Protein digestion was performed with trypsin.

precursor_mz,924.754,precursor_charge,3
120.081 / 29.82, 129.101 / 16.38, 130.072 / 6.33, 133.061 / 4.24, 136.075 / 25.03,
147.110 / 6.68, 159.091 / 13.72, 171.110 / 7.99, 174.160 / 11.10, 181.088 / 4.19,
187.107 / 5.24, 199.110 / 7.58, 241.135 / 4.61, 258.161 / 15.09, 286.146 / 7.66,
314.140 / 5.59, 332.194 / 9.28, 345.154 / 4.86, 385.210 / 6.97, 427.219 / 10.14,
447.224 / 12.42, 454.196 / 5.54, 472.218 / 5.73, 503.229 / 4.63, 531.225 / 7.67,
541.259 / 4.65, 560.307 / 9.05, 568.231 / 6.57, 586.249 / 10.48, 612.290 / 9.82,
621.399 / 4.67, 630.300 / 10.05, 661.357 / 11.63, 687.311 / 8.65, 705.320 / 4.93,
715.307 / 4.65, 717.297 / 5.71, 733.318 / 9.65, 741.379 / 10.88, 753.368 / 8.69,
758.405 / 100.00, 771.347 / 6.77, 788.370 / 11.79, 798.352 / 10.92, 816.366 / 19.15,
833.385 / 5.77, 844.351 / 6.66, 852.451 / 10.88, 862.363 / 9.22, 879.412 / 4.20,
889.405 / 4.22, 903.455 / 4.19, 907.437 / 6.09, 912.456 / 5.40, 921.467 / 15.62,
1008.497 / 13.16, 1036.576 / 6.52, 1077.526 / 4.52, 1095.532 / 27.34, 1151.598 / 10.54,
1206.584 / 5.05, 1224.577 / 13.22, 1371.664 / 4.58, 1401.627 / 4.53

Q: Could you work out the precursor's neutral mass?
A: (m/z − 1.00728) × 3 = 2771.240 Da.

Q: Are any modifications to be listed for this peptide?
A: No, nothing to report.

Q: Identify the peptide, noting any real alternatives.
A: WVGETGWPTDGTNFESSYPTLDNAK (prob. 99%)

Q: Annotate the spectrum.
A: 332.194 y3 | 447.224 y4 | 560.307 y5 | 661.357 y6 | 758.405 y7 | 921.467 y8 | 1008.497 y9 | 1095.532 y10 | 1224.577 y11 | 1371.664 y12 | 472.218 b4 | 630.300 b6 | 816.366 b7 | 1401.627 b13 | 129.101 y1-H2O | 741.379 y7-NH3 | 903.455 y8-H2O | 1077.526 y10-H2O | 1206.584 y11-H2O | 798.352 b7-H2O | 258.161 a2 | 199.110 int(PT) | 427.219 int(PTLD) | 586.249 int(PTDGTN) | 120.081 Imm-F | 136.075 Imm-Y | 159.091 Imm-W

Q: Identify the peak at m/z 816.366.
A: Peak m/z 816.366 -> b7: the first 7 residues (WVGETGW), charge 1+.

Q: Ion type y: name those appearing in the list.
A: y3, y4, y5, y6, y7, y8, y9, y10, y11 and y12.